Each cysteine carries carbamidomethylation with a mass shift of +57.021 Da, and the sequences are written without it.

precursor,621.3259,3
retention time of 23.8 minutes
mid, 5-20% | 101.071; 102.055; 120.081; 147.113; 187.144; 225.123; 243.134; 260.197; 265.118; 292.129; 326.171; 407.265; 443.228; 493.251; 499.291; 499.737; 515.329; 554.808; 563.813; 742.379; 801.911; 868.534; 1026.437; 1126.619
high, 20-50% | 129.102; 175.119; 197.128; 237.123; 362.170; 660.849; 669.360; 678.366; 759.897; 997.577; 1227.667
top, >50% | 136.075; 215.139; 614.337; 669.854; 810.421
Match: ELTYQTEED[-18.0106]KKNLLR
Probability: 85%
Other candidates: something else 15%
Formula: C81H132N22O28; Error: -1.2 ppm; From protein: Myosin-6 (MYH6, P13533); Residues: 1851-1865; Organism: Homo sapiens; Residues the ladder does not order: E1-L2, D9-K11, N12-L14
Labelled peaks: 101.07 is imm(Q), 102.06 is a1+, 136.08 is imm(Y), 175.12 is y1+, 215.14 is a2+, 225.12 is b2-H2O+, 237.12 is internal TY-CO, 243.13 is b2+, 265.12 is internal TY, 292.13 is internal YQ, 326.17 is b3-H2O+, 499.29 is y8++, 515.33 is y4+, 554.81 is y9-H2O++, 563.81 is y9++, 614.34 is y10++, 669.36 is y11-H2O++, 669.85 is y11-NH3++, 678.37 is y11++, 759.90 is y12++, 801.91 is y13-NH3++, 810.42 is y13++, 868.53 is y7+, 997.58 is y8+, 1126.62 is y9+, 1227.67 is y10+

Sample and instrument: Organism of origin: Homo sapiens. The proteins were cleaved with trypsin. MS instrument: Q Exactive | fragmentation: HCD.